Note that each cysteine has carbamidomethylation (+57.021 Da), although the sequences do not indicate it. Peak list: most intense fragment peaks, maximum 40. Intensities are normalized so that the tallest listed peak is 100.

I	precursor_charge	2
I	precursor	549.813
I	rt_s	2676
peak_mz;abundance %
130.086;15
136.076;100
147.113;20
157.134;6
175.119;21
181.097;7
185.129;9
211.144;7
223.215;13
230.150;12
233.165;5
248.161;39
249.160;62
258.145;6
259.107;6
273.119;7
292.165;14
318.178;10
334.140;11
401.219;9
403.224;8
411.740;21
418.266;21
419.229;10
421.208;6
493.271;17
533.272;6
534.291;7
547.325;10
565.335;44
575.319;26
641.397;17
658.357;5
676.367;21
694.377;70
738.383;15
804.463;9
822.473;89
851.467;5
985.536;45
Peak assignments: y1-NH3 130.086, imm Y 136.076, y1 147.113, y2-H2O 230.150, y2 248.161, a2 249.160, internal KE 258.145, internal YK 292.165, internal EFG 334.140, y7-NH3²⁺ 403.224, y7²⁺ 411.740, y4 418.266, internal FGIT 419.229, internal YKE 421.208, y8²⁺ 493.271, b4 534.291, y5-H2O 547.325, y5 565.335, y6-H2O 676.367, y6 694.377, b6 738.383, y7-H2O 804.463, y7 822.473, b7 851.467, y8 985.536
Peptide candidates: {"IYKEFGITK": "99%"}
PTMs: none | Chemical formula: C53H83N11O14 | Monoisotopic mass: 1097.6121 Da | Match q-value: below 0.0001

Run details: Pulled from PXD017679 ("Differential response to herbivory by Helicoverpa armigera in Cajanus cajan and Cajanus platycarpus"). The analysed material came from Cajanus cajan. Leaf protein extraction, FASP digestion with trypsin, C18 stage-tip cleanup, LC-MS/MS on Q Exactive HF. Sample conditions: material: leaf. Digested with trypsin. Acquisition was done on Q Exactive HF.